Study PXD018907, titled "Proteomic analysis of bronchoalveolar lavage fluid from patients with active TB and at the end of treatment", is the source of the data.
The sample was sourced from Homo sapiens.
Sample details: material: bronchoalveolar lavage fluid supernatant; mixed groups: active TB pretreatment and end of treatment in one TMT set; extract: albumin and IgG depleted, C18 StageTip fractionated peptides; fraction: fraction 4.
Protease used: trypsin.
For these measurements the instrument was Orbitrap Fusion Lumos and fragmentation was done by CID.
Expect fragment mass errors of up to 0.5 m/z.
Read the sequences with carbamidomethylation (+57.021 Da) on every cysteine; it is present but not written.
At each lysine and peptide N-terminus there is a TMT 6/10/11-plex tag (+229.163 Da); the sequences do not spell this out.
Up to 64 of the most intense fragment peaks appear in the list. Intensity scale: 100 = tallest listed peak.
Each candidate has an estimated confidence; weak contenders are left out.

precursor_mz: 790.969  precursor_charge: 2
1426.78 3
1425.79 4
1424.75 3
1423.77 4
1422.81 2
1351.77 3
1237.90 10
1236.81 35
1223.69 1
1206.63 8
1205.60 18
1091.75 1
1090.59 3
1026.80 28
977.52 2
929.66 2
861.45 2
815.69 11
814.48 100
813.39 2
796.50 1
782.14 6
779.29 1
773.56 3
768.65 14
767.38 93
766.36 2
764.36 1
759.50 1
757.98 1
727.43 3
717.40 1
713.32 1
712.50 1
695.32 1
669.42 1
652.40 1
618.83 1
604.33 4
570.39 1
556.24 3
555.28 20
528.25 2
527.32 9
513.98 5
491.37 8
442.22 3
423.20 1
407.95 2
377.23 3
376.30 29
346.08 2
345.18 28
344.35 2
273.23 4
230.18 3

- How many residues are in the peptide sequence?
  10 residues long.

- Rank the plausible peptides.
  DPLPDPLLDK
Estimated confidence: 0.99

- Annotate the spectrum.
  376.30 → y1
491.37 → y2
604.33 → y3
717.40 → y4
814.48 → y5
407.95 → y5 2+
929.66 → y6
513.98 → y7 2+
1236.81 → y9
345.18 → b1
442.22 → b2
555.28 → b3
652.40 → b4
767.38 → b5
977.52 → b7
1090.59 → b8
1205.60 → b9
796.50 → y5-H2O
527.32 → a3
782.14 → p-H2O 2+
377.23 → y1 13C
556.24 → b3 13C
1091.75 → b8 13C
1206.63 → b9 13C
1237.90 → y9 13C

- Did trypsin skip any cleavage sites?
  There are none.